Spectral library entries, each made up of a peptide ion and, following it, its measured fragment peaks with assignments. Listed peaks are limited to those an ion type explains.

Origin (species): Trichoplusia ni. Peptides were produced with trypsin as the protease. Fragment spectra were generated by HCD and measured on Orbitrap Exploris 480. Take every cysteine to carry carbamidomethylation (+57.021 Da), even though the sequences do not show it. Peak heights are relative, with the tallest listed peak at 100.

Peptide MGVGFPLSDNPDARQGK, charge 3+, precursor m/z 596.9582
[
120.081	32.7 (imm. F)
129.102	21.7 (y(1)-H2O)
130.087	11.2 (y(1)-NH3)
147.113	8.3 (y(1))
157.097	6.9 (int(GV))
161.074	8.3 (a(2))
183.149	46.9 (int(PL-CO))
189.069	50.8 (b(2))
211.144	23.7 (int(PL))
214.118	11.6 (int(GVG))
280.168	12.2 (y(5)(2+))
298.176	10.7 (int(PLS))
413.203	16.3 (int(PLSD))
443.228	7.0 (y(8)(2+))
544.261	14.8 (y(10)(2+))
559.329	24.4 (y(5))
600.806	6.6 (y(11)(2+))
640.324	10.8 (y(12)-H2O(2+))
640.820	22.0 (y(12)-NH3(2+))
649.328	100.0 (y(12)(2+))
722.868	10.0 (y(13)(2+))
751.375	18.8 (y(14)(2+))
754.392	5.4 (y(7)-NH3)
771.410	40.6 (y(7))
885.456	22.3 (y(8))
1000.483	16.2 (y(9))
1087.514	37.6 (y(10))
1200.594	15.7 (y(11))
1297.648	28.4 (y(12))
]
Reliability: 90%

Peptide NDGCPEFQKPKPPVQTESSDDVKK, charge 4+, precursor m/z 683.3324
[
120.081	11.8 (imm. F)
129.102	88.0 (y(1)-H2O)
130.086	9.7 (y(1)-NH3)
133.043	19.4 (imm. C(cam))
147.113	19.1 (y(1))
202.083	45.3 (a(2))
213.051	11.0 (b(2)-NH3)
218.060	13.9 (int(GC))
226.155	10.7 (int(KP))
227.103	29.5 (int(PE))
230.077	73.0 (b(2))
257.197	11.1 (y(2)-H2O)
269.088	15.7 (b(3)-H2O)
275.208	20.8 (y(2))
276.135	10.9 (int(FQ))
287.099	30.5 (b(3))
333.087	9.9 (int(DGC))
374.172	13.6 (int(PEF))
374.277	28.7 (y(3))
447.130	10.1 (b(4))
502.231	14.5 (int(PEFQ))
604.328	10.0 (y(5))
630.325	21.0 (int(PEFQK))
686.704	12.2 (y(18)(3+))
691.364	15.8 (y(6))
715.362	73.4 (y(13)(2+))
729.718	11.9 (y(19)(3+))
762.066	100.0 (y(20)(3+))
778.394	57.0 (y(7))
815.415	19.2 (y(21)(3+))
818.934	13.9 (y(15)-H2O(2+))
827.935	35.1 (y(15)(2+))
834.420	25.8 (y(22)(3+))
872.761	13.8 (y(23)(3+))
891.979	14.1 (y(16)(2+))
907.443	16.2 (y(8))
947.502	12.0 (y(17)-NH3(2+))
1008.487	44.7 (y(9))
1029.554	11.8 (y(18)(2+))
1119.513	15.5 (y(10)-NH3)
1136.543	14.4 (y(10))
1142.591	44.6 (y(20)(2+))
1429.719	12.7 (y(13))
]
Reliability: 99%

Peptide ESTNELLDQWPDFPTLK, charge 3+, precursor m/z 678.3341
[
120.081	52.0 (imm. F)
129.102	19.5 (y(1)-H2O)
130.087	8.0 (y(1)-NH3)
147.113	12.9 (y(1))
159.092	100.0 (imm. W)
185.092	5.5 (int(PD-CO))
199.107	3.9 (int(PT))
213.087	5.1 (int(PD))
229.119	4.8 (int(LD))
244.093	9.7 (int(NE))
260.197	5.6 (y(2))
345.139	4.7 (int(TNE))
357.177	7.7 (int(NEL))
409.227	14.4 (y(7)(2+))
458.296	24.7 (y(4))
543.205	17.0 (b(5)-H2O)
561.215	7.3 (b(5))
605.367	19.7 (y(5))
674.300	5.5 (b(6))
720.395	7.1 (y(6))
787.384	5.1 (b(7))
817.446	64.8 (y(7))
1003.534	8.6 (y(8))
]
Reliability: 99%

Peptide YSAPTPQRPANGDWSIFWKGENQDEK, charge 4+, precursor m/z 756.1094
[
120.081	12.7 (imm. F)
129.102	23.7 (y(1)-H2O)
130.086	5.8 (y(1)-NH3)
136.076	100.0 (imm. Y)
141.102	5.9 (int(AP-CO))
147.113	10.5 (y(1))
159.091	23.3 (imm. W)
169.097	7.4 (int(AP))
171.113	23.5 (int(PT-CO))
199.107	21.3 (int(PT))
223.107	28.8 (a(2))
233.092	71.3 (b(2)-H2O)
251.102	21.4 (b(2))
258.144	14.6 (y(2)-H2O)
276.155	17.9 (y(2))
304.129	27.1 (b(3)-H2O)
315.182	6.9 (int(WK))
474.223	8.3 (y(8)(2+))
567.262	8.8 (y(9)(2+))
633.283	6.4 (y(5))
640.799	10.5 (y(10)(2+))
740.853	5.8 (y(12)(2+))
819.347	52.3 (y(7))
833.894	6.4 (y(13)(2+))
834.396	9.3 (y(13)(2+) M+1)
834.732	39.5 (y(21)(3+))
868.414	12.3 (y(22)(3+))
900.764	37.6 (y(23)(3+))
924.444	13.6 (y(24)(3+))
947.443	28.7 (y(8))
953.456	6.8 (y(25)(3+))
953.787	16.6 (y(25)(3+) M+1)
1133.519	20.1 (y(9))
1222.599	5.4 (b(12)-H2O)
1251.591	12.0 (y(21)(2+))
1280.589	21.5 (y(10))
1307.615	5.5 (b(23)-NH3(2+))
]
Reliability: 99%

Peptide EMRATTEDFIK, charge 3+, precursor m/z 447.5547
[
120.081	78.7 (imm. F)
129.102	96.5 (y(1)-H2O)
130.086	80.1 (y(1)-NH3)
147.113	100.0 (y(1))
200.094	10.7 (b(3)-H2O(2+))
235.107	19.0 (int(DF-CO))
245.077	20.9 (int(ED))
260.197	40.2 (y(2))
263.102	20.8 (int(DF))
346.122	14.7 (int(TED))
392.144	26.1 (int(EDF))
399.180	65.1 (b(3)-H2O)
407.264	27.5 (y(3))
470.217	68.7 (b(4)-H2O)
522.291	57.4 (y(4))
571.265	61.3 (b(5)-H2O)
589.276	13.3 (b(5))
633.323	22.7 (y(5)-H2O)
651.334	48.3 (y(5))
672.315	22.1 (b(6)-H2O)
752.380	24.5 (y(6))
916.383	12.5 (b(8)-H2O)
]
Reliability: 99%

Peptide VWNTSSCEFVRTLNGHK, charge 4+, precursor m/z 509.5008
[
120.081	38.3 (imm. F)
129.102	41.0 (y(1)-H2O)
130.086	30.7 (y(1)-NH3)
133.043	65.8 (imm. C(cam))
147.113	35.8 (y(1))
159.091	61.3 (imm. W)
188.103	18.5 (int(NT-CO))
195.088	10.7 (int(GH))
216.098	31.1 (int(NT))
248.071	12.4 (int(SC))
258.159	42.3 (a(2))
284.172	20.7 (y(2))
286.155	54.7 (b(2))
290.080	11.6 (int(CE))
301.130	18.1 (int(WN))
341.193	13.4 (y(3))
400.197	24.0 (b(3))
402.176	11.4 (int(WNT))
454.230	12.4 (y(11)(3+))
454.566	13.7 (y(11)(3+) M+1)
455.236	16.8 (y(4))
462.771	29.1 (y(8)(2+))
501.245	23.3 (b(4))
527.301	19.8 (y(9)-H2O(2+))
536.306	65.7 (y(9)(2+))
591.823	39.9 (y(10)-H2O(2+))
600.828	100.0 (y(10)(2+))
671.838	15.6 (y(11)-H2O(2+))
672.338	21.4 (y(11)-H2O(2+) M+1)
680.842	59.2 (y(11)(2+))
715.354	20.8 (y(12)-H2O(2+))
724.358	55.4 (y(12)(2+))
767.878	30.8 (y(13)(2+))
768.373	36.6 (y(13)(2+) M+1)
818.398	12.5 (y(14)(2+))
825.473	11.0 (y(7))
]
Reliability: 99%